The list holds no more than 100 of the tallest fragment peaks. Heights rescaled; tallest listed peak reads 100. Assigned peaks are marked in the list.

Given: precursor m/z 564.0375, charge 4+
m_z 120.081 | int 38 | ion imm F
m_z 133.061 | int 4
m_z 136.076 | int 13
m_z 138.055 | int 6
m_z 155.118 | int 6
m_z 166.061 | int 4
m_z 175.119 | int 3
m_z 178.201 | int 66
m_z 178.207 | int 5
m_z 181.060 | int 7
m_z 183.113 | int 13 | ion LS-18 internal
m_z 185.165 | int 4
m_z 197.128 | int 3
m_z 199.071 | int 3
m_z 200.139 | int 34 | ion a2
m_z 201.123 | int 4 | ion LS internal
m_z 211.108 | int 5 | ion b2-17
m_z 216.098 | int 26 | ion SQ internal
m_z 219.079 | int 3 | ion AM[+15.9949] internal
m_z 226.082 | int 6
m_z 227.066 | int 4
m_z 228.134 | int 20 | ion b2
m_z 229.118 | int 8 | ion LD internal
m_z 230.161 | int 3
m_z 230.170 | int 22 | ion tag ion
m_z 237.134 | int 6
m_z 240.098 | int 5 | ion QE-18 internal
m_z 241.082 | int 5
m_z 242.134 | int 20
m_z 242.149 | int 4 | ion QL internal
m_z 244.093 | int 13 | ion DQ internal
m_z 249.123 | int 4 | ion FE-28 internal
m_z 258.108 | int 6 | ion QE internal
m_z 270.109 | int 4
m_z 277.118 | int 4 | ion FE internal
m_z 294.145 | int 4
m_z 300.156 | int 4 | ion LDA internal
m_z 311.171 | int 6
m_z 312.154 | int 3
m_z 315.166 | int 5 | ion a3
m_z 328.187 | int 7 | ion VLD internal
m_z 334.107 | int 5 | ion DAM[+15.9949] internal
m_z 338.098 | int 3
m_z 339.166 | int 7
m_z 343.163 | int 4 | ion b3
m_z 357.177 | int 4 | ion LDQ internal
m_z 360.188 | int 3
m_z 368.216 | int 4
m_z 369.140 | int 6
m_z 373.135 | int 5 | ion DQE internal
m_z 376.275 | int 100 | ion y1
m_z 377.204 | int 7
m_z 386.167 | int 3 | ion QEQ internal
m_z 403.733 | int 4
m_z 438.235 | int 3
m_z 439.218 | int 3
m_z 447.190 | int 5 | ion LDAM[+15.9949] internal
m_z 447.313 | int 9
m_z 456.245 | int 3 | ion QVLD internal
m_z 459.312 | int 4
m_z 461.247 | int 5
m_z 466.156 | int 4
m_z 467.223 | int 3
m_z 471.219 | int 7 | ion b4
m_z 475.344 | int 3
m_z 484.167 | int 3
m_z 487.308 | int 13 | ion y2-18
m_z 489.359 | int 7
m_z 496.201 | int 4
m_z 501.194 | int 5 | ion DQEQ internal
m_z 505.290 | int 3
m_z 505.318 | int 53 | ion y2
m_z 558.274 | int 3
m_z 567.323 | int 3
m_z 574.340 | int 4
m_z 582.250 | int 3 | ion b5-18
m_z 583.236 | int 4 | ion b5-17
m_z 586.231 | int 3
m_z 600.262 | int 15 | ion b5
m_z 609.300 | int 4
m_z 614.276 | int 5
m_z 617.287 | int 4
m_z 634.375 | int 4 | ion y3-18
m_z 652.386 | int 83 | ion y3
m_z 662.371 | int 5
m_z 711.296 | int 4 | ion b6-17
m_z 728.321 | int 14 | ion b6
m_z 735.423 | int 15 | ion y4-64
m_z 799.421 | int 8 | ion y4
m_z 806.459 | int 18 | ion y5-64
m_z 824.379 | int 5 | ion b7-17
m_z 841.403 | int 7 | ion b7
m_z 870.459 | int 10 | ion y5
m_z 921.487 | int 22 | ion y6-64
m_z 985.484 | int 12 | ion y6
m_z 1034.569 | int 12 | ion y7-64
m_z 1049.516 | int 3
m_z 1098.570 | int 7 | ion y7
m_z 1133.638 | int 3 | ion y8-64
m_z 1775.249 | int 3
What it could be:
  NLDQEQLSQVLDAM[+15.9949]FEK[+229.1629]: very high
Chemical formula: C94[13C]4H158N23[15N]O34S; Calculated mass: 2252.1198 Da; Matched intensity: 69%; Backbone bonds with an ion: 13 of 16; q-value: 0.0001; Organism: Mus musculus; Neutral mass: 2252.121 Da

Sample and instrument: The sample comes from Mus musculus. Experimental condition: run type: fraction series; material: liver; genotype: Hlcs floxed; time: 24 h fasted; tmt mix: eGFP-injected control and iCre-injected Hlcs liver knockout; fraction: 18. The enzyme used for digestion was trypsin. Recorded with HCD fragmentation (instrument: Orbitrap Fusion Lumos).